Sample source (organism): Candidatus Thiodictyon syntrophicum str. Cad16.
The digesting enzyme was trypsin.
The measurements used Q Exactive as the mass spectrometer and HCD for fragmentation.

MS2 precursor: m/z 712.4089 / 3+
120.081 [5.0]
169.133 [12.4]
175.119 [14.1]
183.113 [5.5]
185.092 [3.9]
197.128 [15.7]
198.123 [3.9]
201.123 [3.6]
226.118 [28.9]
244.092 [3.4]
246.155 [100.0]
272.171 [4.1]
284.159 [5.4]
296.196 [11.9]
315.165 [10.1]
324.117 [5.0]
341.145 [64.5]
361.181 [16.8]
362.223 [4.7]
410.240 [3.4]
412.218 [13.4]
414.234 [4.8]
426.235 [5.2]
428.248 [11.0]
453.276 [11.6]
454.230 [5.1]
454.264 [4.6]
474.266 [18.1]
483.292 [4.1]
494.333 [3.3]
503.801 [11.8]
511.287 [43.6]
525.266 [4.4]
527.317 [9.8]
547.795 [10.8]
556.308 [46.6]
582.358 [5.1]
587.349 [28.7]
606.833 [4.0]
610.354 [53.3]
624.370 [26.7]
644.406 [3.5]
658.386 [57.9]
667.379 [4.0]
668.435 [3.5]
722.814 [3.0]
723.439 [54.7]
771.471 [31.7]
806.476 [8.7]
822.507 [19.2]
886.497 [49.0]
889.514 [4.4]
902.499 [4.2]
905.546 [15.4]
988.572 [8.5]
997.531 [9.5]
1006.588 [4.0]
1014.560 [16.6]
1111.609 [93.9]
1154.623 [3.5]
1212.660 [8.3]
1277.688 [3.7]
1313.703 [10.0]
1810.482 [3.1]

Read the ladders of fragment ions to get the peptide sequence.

Precursor m/z 712.4089 at 3+ works out to 2134.205 Da neutral mass.

y fragments, read from the C-terminus, starting with one water and one proton (19.018):
y1 175.119: +156.101 = R
y2 246.155: +71.036 = A
y3 361.181: +115.026 = D
y4 474.266: +113.085 = L/I
y5 587.349: +113.083 = L/I
y6 658.386: +71.037 = A
y7 771.471: +113.085 = L/I
y8 886.497: +115.026 = D
y9 1014.560: +128.063 = Q
y10 1111.609: +97.049 = P
y11 1212.660: +101.051 = T
y12 1313.703: +101.043 = T
Between the last y ion and the whole peptide (MH+): 821.51 = a stretch of undetermined residues

From a start of one proton (1.007), the b ions read from the N-terminal end:
b2 197.128: +196.121 = a gap (could be P + V, in either order)
b3 296.196: +99.068 = V
b 511.287: +215.091 = a gap (could be N + T, or Q + S, in either order)
b 610.354: +99.067 = V
b 723.439: +113.085 = L/I
b 822.507: +99.068 = V

That gives {196.121}V{215.091}VLVTTPQDLALLDAR; these steps do not settle the rest. L = Leu or Ile.

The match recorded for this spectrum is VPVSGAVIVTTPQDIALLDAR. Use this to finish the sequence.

VP weighs 196.121, for the gap of 196.121.
SGA weighs 215.091, for the gap of 215.091.
Calculated mass 2134.200 Da; observed 2134.205 Da.

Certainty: secure, 99%
Explained peaks: 169.133 a2, 175.119 y1, 183.113 internal VT-H2O, 197.128 b2, 198.123 internal PQ-CO, 201.123 internal VT, 226.118 internal PQ, 244.092 internal QD, 246.155 y2, 284.159 internal PVS, 296.196 b3, 315.165 internal VSGA, 341.145 internal PQD, 361.181 y3, 412.218 internal PVSGA, 454.230 internal PQDI, 474.266 y4, 483.292 a6, 511.287 b6, 525.266 internal PQDIA, 547.795 y10-NH3 2+, 556.308 y10 2+, 582.358 a7, 587.349 y5, 606.833 y11 2+, 610.354 b7, 658.386 y6, 723.439 b8, 771.471 y7, 822.507 b9, 886.497 y8, 905.546 b10-H2O, 997.531 y9-NH3, 1006.588 b11-H2O, 1014.560 y9, 1111.609 y10, 1212.660 y11, 1313.703 y12